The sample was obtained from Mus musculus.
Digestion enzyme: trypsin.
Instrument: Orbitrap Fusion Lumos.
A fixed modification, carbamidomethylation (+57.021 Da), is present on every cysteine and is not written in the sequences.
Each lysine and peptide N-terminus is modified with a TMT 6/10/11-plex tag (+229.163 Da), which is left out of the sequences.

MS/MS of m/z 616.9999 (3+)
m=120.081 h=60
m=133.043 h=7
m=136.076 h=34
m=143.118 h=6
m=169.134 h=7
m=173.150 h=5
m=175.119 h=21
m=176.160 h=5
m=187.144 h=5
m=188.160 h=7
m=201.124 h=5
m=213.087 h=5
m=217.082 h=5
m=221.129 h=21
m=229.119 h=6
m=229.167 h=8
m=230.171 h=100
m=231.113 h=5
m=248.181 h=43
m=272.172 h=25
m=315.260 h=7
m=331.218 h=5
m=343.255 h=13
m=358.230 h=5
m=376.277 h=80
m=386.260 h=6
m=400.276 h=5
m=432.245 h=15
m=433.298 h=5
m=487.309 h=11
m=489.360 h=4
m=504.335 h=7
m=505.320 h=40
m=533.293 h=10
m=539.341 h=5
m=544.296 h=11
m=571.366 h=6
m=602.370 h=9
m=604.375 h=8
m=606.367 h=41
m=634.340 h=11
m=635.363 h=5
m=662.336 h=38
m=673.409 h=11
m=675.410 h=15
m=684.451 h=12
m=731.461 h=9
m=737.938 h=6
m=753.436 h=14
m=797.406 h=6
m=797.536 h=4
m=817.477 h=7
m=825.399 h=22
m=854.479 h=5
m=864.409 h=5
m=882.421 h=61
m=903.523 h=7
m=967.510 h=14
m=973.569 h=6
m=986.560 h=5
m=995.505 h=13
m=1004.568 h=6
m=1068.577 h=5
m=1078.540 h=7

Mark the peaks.
376.277: y1; 505.320: y2; 606.367: y3; 753.436: y4; 854.479: y5; 432.245: b1; 533.293: b2; 662.336: b3; 825.399: b4; 882.421: b5; 995.505: b6; 487.309: y2-H2O; 864.409: b5-H2O; 1078.540: b7-H2O; 634.340: a3; 797.406: a4; 967.510: a6; 120.081: Imm-F; 136.076: Imm-Y; 230.171: whole tag

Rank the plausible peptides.
W(ox)TEYGLTFTEK
Confidence in the match: fairly high